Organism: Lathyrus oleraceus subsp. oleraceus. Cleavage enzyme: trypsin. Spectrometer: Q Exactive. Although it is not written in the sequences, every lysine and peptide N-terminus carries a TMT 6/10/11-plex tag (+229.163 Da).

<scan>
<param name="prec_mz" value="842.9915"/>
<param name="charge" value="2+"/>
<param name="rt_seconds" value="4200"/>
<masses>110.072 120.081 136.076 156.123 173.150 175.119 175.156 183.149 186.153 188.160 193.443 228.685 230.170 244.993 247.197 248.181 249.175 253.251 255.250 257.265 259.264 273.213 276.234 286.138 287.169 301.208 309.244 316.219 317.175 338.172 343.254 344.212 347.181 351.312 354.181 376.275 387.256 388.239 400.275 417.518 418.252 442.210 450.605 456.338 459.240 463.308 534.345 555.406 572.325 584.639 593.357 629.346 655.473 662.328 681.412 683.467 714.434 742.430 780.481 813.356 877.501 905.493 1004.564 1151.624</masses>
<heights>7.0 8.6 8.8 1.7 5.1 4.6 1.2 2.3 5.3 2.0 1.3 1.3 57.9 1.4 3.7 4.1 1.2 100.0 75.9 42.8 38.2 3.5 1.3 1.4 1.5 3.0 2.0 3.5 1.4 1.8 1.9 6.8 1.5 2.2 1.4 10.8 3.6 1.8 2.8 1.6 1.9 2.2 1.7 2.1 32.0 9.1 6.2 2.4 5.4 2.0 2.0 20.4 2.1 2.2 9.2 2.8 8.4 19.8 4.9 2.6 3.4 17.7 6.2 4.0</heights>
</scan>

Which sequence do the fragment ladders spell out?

Precursor neutral mass is 1683.968 Da (m/z 842.9915, charge state 2+).

Reading from the C-terminal end, the y series starts at water plus a proton (19.018):
y1 376.275: +357.257 = K(+229.16)
y2 463.308: +87.033 = S
y3 534.345: +71.037 = A
y4 681.412: +147.067 = F
y5 780.481: +99.069 = V
Intact peptide (MH+) less the final y ion: 904.49 = a gap that this step does not resolve

Here is the b series, read from the N-terminus and starting from a proton (1.007):
b1 344.212: +343.205 = N with the terminal +229.16
b2 459.240: +115.028 = D
b3 572.325: +113.085 = L/I
b4 629.346: +57.021 = G
b5 742.430: +113.084 = L/I
b6 905.493: +163.063 = Y
b7 1004.564: +99.071 = V
b8 1151.624: +147.060 = F
From: last b ion; to: whole peptide (MH+ - H2O); difference: 515.34 = a gap that this step does not resolve

With a calculated mass of 1683.960 Da, NDLGLYVFASK is the matched peptide. The steps do not tell L from I, so the letters chosen there are not shown by the ladders.

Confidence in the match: near certain, 99%
Assigned peaks: 120.081 [imm(F)], 136.076 [imm(Y)], 230.170 [intact tag], 286.138 [internal DLG], 316.219 [a1+], 344.212 [b1+], 376.275 [y1+], 442.210 [b2-NH3+], 459.240 [b2+], 463.308 [y2+], 534.345 [y3+], 572.325 [b3+], 629.346 [b4+], 681.412 [y4+], 714.434 [a5+], 742.430 [b5+], 780.481 [y5+], 877.501 [a6+], 905.493 [b6+], 1004.564 [b7+], 1151.624 [b8+]